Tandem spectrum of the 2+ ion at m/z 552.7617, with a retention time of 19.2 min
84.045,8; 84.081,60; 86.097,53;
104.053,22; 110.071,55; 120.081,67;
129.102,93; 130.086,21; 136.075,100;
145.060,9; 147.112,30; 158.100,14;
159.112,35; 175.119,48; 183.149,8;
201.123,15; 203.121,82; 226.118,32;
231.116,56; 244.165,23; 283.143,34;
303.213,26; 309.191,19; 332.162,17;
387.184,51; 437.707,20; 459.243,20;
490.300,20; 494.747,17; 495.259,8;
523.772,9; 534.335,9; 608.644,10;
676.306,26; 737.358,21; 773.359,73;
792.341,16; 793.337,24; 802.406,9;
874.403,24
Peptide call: MVTPGQSC[Carbamidomethyl]PK
Posterior probability: 99%
Alternative assignments: none close
Molecular formula: C45H77N13O15S2 | Monoisotopic mass: 1103.5104 Da | Error: -1.4 ppm | Explained intensity: 47% | Protein: Fructose-bisphosphate aldolase (100118253, A0A7M7Q3V4) | Location: 235-244 | Taxon: Nasonia vitripennis | Termini: one end was not made by the enzyme | Residues the ladder does not order: M1-V2, G5-C8
Peak labels: 84.045 imm(Q-NH3); 84.081 imm(K-NH3); 104.053 imm(M); 129.102 y1-H2O; 130.086 y1-NH3; 147.112 y1; 203.121 a2; 231.116 b2; 244.165 y2; 332.162 b3; 387.184 y7++; 437.707 y8++; 676.306 y6; 773.359 y7; 874.403 y8

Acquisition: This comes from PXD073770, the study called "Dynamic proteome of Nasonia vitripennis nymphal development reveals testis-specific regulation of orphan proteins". Biological source: Nasonia vitripennis. The peptides come from proteins digested with trypsin. The instrument in this experiment was Q Exactive HF.